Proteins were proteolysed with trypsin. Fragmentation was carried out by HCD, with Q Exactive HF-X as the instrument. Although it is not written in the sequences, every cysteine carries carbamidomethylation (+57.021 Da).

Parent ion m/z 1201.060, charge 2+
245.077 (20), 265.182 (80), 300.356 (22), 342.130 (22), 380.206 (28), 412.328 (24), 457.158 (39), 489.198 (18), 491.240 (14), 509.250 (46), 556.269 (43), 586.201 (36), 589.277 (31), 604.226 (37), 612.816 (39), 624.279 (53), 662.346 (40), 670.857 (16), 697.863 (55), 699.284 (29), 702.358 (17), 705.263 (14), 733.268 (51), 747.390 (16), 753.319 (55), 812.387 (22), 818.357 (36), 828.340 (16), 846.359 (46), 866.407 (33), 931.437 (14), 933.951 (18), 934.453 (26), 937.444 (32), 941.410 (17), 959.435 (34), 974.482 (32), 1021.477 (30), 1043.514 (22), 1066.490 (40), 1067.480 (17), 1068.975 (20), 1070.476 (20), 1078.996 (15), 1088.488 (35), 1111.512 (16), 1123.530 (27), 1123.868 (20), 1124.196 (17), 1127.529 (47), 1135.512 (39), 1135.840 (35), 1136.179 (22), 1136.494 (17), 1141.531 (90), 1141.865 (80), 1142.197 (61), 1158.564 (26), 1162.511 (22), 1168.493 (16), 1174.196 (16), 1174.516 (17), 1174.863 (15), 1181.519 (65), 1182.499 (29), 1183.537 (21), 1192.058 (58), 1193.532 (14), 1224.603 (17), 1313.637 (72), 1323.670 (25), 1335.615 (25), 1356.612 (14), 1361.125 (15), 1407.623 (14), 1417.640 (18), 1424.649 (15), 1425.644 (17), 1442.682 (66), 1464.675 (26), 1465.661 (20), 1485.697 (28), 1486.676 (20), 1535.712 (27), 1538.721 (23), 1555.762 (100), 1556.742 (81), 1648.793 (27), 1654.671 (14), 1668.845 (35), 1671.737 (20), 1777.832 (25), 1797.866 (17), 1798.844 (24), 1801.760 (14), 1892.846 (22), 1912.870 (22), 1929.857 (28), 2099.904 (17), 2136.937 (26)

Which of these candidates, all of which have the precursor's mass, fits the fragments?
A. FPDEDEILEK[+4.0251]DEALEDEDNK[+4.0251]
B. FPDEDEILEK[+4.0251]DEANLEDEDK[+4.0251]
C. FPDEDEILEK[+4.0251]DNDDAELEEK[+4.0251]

Choice A, FPDEDEILEK[+4.0251]DEALEDEDNK[+4.0251]. b and y ions matched in the spectrum: 31 for A, 21 for B and 17 for C.

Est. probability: 99%
Interpreted peaks: 245.077: DE internal | 265.182: y2 | 342.130: PDE internal | 380.206: y3 | 457.158: PDED internal | 489.198: b4 | 491.240: y4-H2O | 509.250: y4 | 586.201: PDEDE internal | 604.226: b5 | 624.279: y5 | 699.284: PDEDEI internal | 733.268: b6 | 753.319: y6 | 818.357: a7 | 828.340: b7-H2O | 846.359: b7 | 866.407: y7 | 931.437: a8 | 937.444: y8 | 959.435: b8 | 1021.477: y17++ | 1066.490: y9 | 1068.975: b18++ | 1070.476: b9-H2O | 1078.996: y18++ | 1088.488: b9 | 1127.529: y19++ | 1181.519: y10 | 1192.058: parent-H2O++ | 1313.637: y11 | 1335.615: b11 | 1424.649: y12-H2O | 1425.644: y12-NH3 | 1442.682: y12 | 1464.675: b12 | 1535.712: b13 | 1538.721: y13-NH3 | 1555.762: y13 | 1648.793: b14 | 1668.845: y14 | 1777.832: b15 | 1797.866: y15 | 1892.846: b16 | 2136.937: b18